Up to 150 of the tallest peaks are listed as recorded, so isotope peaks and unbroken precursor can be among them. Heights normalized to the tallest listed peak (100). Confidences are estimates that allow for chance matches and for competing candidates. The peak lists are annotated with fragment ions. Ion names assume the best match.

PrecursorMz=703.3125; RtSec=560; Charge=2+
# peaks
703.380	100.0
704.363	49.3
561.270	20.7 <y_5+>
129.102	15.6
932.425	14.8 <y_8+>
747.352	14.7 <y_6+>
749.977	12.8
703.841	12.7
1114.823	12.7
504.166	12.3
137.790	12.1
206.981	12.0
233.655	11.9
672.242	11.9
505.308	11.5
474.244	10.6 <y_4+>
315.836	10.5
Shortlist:
1) SSGQNGQWSGQNR (confidence 90%)
Mods: none; Molecular formula: C55H84N22O22; Intensity explained: 18%; Neutral mass: 1404.610 Da

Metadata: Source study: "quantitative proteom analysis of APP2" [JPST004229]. The sample was prepared from Arabidopsis thaliana. The study examines how Rubisco large subunit (RbcL) in Arabidopsis is processed at its N-terminus by chloroplast aminopeptidases (MetAP1C, AMPP2) and the acetyltransferase GNAT7. It asks how disrupting this pathway affects Rubisco assembly, stimulation and stability. This dataset is a quantitative proteome analysis related to AMPP2. Protease: trypsin. These are HCD spectra acquired on Orbitrap Exploris 480.